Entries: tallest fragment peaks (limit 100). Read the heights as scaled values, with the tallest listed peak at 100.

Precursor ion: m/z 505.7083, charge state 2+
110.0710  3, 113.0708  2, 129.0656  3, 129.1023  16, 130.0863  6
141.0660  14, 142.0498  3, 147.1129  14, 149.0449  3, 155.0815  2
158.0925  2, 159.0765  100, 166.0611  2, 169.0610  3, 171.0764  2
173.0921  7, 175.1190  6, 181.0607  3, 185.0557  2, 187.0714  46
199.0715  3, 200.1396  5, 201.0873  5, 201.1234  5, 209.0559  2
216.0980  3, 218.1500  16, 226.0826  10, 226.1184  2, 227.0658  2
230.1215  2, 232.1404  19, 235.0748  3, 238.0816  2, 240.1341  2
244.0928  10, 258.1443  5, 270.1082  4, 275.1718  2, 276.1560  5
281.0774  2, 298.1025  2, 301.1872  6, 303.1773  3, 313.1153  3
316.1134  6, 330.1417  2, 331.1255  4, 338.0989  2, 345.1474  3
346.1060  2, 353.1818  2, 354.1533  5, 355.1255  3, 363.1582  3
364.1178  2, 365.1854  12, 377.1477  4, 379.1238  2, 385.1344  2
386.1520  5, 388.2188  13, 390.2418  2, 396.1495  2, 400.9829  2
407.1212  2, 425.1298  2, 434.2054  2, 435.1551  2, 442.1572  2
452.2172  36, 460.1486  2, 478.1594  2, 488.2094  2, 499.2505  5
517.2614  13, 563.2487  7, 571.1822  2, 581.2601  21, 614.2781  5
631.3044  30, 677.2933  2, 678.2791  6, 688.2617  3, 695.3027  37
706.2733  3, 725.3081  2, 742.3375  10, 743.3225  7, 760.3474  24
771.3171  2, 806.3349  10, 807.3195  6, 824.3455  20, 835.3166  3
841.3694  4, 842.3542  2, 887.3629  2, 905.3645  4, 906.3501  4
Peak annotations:
m/z 129.1023: y1-H2O
m/z 130.0863: y1-NH3
m/z 147.1129: y1
m/z 159.0765: a2
m/z 169.0610: b2-H2O
m/z 173.0921: int(AE-CO)
m/z 187.0714: b2
m/z 200.1396: y2-H2O
m/z 201.0873: int(AE)
m/z 201.1234: y2-NH3
m/z 216.0980: int(EN-CO)
m/z 218.1500: y2
m/z 226.0826: int(EN-H2O)
m/z 235.0748: int(SM[Oxidation])
m/z 244.0928: int(EN)
m/z 298.1025: b3-H2O
m/z 301.1872: y3-CH4SO
m/z 313.1153: int(NES-H2O)
m/z 316.1134: b3
m/z 331.1255: int(NES)
m/z 346.1060: int(ESM[Oxidation]-H2O)
m/z 364.1178: int(ESM[Oxidation])
m/z 365.1854: y3
m/z 388.2188: y4-CH4SO
m/z 434.2054: y4-H2O
m/z 435.1551: int(ESM[Oxidation]A)
m/z 452.2172: y4
m/z 478.1594: int(NESM[Oxidation])
m/z 517.2614: y5-CH4SO
m/z 563.2487: y5-H2O
m/z 581.2601: y5
m/z 631.3044: y6-CH4SO
m/z 677.2933: y6-H2O
m/z 678.2791: y6-NH3
m/z 695.3027: y6
m/z 760.3474: y7-CH4SO
m/z 806.3349: y7-H2O
m/z 807.3195: y7-NH3
m/z 824.3455: y7
What it could be:
1. DAENESM[Oxidation]AK (0.99)
Modifications: oxidation on M7
Chemical formula: C38H63N11O19S
Error: -0.2 ppm
Share of listed intensity explained: 72%
Bonds covered: 7 of 8
Protein: Formin-like protein 1 (FMNL1, O95466)
Location: 417-425
Order not shown by the fragments: D1-A2

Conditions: Sample species: Homo sapiens. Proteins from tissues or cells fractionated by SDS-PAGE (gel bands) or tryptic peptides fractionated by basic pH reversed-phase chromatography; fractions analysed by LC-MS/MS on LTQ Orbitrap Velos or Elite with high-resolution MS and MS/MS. Recorded for this sample: clinical group: histologically normal; time: adult; material: natural killer cells; extract: SDS-PAGE gel protein fractionation; method: gel fractionation, LTQ Orbitrap Elite; fraction: 06. The enzyme used for digestion was trypsin. The fragmentation method was HCD.